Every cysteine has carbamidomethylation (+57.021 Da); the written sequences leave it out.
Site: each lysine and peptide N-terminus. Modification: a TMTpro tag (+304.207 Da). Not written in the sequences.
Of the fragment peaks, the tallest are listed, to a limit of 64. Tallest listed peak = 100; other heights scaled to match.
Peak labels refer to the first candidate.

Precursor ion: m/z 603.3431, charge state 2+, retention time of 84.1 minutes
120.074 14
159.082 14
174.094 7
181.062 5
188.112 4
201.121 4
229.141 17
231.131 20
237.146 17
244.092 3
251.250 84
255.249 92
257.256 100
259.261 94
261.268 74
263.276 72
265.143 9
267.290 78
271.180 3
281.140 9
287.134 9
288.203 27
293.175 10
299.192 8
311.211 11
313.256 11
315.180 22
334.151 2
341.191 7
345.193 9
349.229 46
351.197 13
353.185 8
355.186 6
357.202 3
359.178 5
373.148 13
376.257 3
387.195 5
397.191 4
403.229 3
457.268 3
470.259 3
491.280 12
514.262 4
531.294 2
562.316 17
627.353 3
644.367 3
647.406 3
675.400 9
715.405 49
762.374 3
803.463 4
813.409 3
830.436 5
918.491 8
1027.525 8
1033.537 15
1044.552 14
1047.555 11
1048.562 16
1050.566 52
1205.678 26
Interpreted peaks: y2-NH3 = 271.180, y2 = 288.203, b1 = 376.257, y3 = 403.229, b2 = 491.280, y4-NH3 = 514.262, y4 = 531.294, b3 = 562.316, y5-NH3 = 627.353, y5 = 644.367, a4 = 647.406, b4 = 675.400, y6 = 715.405, b5 = 803.463, y7-NH3 = 813.409, y7 = 830.436, b6 = 918.491, precursor = 1205.678
Peptide: ADALQDLR - 80%

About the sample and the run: This one is from Cricetulus griseus. Cleavage enzyme: trypsin. MS/MS acquired on timsTOF Pro.